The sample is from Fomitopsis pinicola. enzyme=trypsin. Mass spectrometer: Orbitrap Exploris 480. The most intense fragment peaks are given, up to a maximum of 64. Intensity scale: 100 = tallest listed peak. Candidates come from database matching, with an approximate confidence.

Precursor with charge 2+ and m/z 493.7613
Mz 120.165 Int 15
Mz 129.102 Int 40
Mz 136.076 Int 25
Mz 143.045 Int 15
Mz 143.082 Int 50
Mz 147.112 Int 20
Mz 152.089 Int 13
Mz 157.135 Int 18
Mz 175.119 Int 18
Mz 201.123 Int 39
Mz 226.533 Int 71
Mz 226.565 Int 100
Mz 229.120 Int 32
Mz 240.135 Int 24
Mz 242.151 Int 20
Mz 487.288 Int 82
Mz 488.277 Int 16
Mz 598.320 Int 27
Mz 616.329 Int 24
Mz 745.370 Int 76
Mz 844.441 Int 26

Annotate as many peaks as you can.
[(147.112, "y1+ +K"), (487.288, "y5+"), (616.329, "y6+ +E"), (745.370, "y7+ +E"), (844.441, "y8+ +V"), (143.082, "b2+ +AA"), (242.151, "b3+ +V"), (129.102, "y1-H2O+"), (598.320, "y6-H2O+"), (201.123, "internal-VE-CO"), (229.120, "internal-VE"), (240.135, "internal-PAA")]

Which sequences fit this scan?
AAVEEPAATK
Confidence: confident, 99%

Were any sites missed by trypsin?
No, none.